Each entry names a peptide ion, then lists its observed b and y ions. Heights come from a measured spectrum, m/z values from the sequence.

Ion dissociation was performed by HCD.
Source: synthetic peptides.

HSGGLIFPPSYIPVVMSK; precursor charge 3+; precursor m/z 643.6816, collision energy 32
147.113  203 "y1"
234.145  132 "y2"
365.185  176 "y3"
452.225  236 "b5"
464.254  121 "y4"
560.807  157 "y10(2+)"
565.309  716 "b6"
609.334  986 "y11(2+)"
660.375  551 "y6"
712.378  1000 "b7"
936.522  149 "y8"
1120.607  359 "y10"

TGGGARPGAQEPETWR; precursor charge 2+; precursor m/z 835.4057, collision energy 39
159.076  102 "b2"
175.119  786 "y1"
216.098  89 "b3"
273.119  169 "b4"
361.198  116 "y2"
427.217  62 "b10(2+)"
462.246  418 "y3"
491.739  62 "b11(2+)"
500.258  321 "b6"
585.781  67 "y10(2+)"
655.310  167 "b14(2+)"
663.831  66 "y11(2+)"
688.341  715 "y5"
725.369  72 "b9"
784.882  76 "y15(2+)"
817.384  132 "y6"
853.427  138 "b10"
945.442  70 "y7"
982.470  504 "b11"
1016.480  59 "y8"
1073.501  125 "y9"
1170.554  1000 "y10"
1208.565  172 "b13"
1309.613  122 "b14"

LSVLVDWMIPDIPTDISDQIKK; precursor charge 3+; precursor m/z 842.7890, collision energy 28
147.113  64 "y1"
201.123  161 "b2"
300.192  271 "b3"
413.276  259 "b4"
512.344  89 "b5"
572.814  282 "y10(2+)"
718.409  101 "y6"
735.396  1000 "y13(2+)"
791.938  280 "y14(2+)"
857.458  345 "y15(2+)"
950.498  252 "y16(2+)"
1008.011  368 "y17(2+)"
1057.546  406 "y18(2+)"
1144.621  552 "y10"
1163.622  112 "y20(2+)"
1469.785  633 "y13"

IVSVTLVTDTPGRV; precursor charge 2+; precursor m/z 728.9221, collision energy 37
118.086  4 "y1"
213.160  615 "b2"
274.187  20 "y2"
300.192  286 "b3"
331.209  24 "y3"
399.260  23 "b4"
428.262  344 "y4"
500.308  95 "b5"
529.309  1000 "y5"
613.392  15 "b6"
644.336  168 "y6"
745.384  692 "y7"
844.452  575 "y8"
957.536  316 "y9"
1058.584  534 "y10"
1157.652  90 "y11"
1244.684  444 "y12"
1343.753  27 "y13"

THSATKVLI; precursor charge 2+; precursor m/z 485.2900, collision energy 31
132.102  92 "y1"
239.114  1000 "b2"
245.186  321 "y2"
326.146  118 "b3"
363.201  152 "b7(2+)"
397.183  58 "b4"
419.743  155 "b8(2+)"
434.766  213 "y8(2+)"
498.231  105 "b5"
573.397  50 "y5"
626.326  195 "b6"
644.434  44 "y6"
725.394  173 "b7"
731.466  230 "y7"
838.478  43 "b8"

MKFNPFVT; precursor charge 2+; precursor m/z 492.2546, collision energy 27
120.066  805 "y1"
219.134  428 "y2"
260.143  110 "b2"
309.657  205 "b5(2+)"
366.202  15 "y3"
383.191  450 "b6(2+)"
407.211  51 "b3"
432.725  165 "b7(2+)"
463.255  253 "y4"
521.254  277 "b4"
577.298  29 "y5"
618.307  225 "b5"
724.366  10 "y6"
765.375  1000 "b6"
852.461  112 "y7"
864.444  500 "b7"

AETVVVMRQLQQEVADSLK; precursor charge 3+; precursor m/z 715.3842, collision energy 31
147.113  159 "y1"
201.087  243 "b2"
260.197  55 "y2"
302.135  162 "b3"
347.229  84 "y3"
401.203  83 "b4"
462.256  44 "y4"
500.271  45 "b5"
533.293  70 "y5"
628.345  15 "b11(2+)"
632.361  78 "y6"
707.886  98 "y12(2+)"
730.380  20 "b7"
761.404  54 "y7"
773.406  298 "y13(2+)"
822.941  643 "y14(2+)"
872.475  1000 "y15(2+)"
886.482  39 "b8"
889.463  100 "y8"
922.009  208 "y16(2+)"
972.533  366 "y17(2+)"
1014.540  44 "b9"
1017.521  37 "y9"
1127.624  31 "b10"